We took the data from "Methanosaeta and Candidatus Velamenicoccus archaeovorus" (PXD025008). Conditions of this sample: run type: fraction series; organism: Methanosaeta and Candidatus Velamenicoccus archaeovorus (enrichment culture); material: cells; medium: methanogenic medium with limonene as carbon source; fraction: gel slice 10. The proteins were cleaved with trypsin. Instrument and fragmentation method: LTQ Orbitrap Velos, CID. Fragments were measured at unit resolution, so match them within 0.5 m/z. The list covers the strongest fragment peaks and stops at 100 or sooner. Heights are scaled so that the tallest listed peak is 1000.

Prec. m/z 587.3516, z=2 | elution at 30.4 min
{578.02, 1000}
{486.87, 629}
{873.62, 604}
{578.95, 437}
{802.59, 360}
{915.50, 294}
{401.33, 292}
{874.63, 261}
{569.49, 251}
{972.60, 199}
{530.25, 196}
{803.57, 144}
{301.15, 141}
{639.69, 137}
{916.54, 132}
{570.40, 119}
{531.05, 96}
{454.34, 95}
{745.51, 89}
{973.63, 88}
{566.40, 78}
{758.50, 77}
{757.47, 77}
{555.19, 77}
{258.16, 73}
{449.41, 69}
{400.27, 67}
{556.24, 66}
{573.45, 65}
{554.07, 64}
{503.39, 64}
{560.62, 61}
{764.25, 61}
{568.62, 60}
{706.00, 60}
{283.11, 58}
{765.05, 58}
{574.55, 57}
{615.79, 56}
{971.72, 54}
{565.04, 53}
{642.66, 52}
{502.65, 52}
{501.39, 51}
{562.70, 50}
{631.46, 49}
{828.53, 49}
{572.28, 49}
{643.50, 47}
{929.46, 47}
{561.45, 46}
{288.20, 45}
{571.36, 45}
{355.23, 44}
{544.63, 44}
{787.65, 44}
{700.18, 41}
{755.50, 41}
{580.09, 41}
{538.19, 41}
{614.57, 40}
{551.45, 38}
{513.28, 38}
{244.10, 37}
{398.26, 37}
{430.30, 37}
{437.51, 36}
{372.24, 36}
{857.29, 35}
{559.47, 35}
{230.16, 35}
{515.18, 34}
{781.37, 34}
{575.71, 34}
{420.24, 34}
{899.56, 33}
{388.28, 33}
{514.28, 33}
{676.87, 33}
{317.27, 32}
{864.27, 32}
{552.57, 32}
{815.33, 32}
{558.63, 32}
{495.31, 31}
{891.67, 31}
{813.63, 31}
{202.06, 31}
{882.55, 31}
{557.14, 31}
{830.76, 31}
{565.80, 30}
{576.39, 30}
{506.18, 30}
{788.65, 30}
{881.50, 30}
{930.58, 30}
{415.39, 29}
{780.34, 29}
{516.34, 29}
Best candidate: NSVAGPFIIKK
Confidence in the match: confident
Calculated mass: 1172.6917 Da
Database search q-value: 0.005
Stretches of unproven order: P6-F7
Peak identities: parent-H2O++ 578.02, y9++ 486.87, y8 873.62, y7 802.59, y8 M+1 874.63, y9 972.60, y10++ 530.25, y7 M+1 803.57, b3 301.15, y6 745.51, y9 M+1 973.63, y2-NH3 258.16, b3-H2O 283.11, y4 501.39, y5-NH3 631.46, b4-NH3 355.23, b4 372.24, b9 899.56, y3 388.28, b2 202.06, b9-H2O 881.50